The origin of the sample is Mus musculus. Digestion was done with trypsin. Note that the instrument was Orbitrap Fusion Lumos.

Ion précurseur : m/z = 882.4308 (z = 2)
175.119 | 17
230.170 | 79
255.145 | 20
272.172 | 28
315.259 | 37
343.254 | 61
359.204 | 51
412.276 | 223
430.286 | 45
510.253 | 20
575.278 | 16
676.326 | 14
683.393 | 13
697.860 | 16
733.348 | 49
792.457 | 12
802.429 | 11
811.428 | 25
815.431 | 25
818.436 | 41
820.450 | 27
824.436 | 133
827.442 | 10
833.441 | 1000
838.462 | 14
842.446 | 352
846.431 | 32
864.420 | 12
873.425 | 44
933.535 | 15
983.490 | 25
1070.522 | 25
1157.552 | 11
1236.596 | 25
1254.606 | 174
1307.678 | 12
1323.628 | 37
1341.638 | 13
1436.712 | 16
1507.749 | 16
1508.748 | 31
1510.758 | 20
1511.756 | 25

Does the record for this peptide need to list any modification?
Yes, report a TMT 6/10/11-plex tag on the N-terminus and phosphorylation on S2.

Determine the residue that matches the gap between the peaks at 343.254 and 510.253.
Here the gap is 166.999, a match for serine (S) with phosphorylation with its residue mass of 166.998.

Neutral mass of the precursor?
Evaluating 2 × (m/z − 1.00728) gives 1762.847 Da.

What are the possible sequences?
(tmt)-LS(ph)PSSHIGTSESPR (0.99)

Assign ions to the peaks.
175.12 y1
272.17 y2
359.20 y3
575.28 y5
676.33 y6
733.35 y7
846.43 y8
983.49 y9
1070.52 y10
1157.55 y11
1254.61 y12
343.25 b1
510.25 b2
255.15 y2-NH3
1236.60 y12-H2O
1323.63 y13-H3PO4
412.28 b2-H3PO4
683.39 b5-H3PO4
820.45 b6-H3PO4
933.54 b7-H3PO4
1307.68 b11-H3PO4
697.86 b12-H3PO4++
315.26 a1
833.44 p-H3PO4++
873.43 p-H2O++
230.17 whole tag

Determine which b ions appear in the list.
b1 and b2.

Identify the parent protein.
Proline rich 33 (Prr33, A0A571BD03), residues 167 to 180.

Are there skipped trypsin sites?
Zero.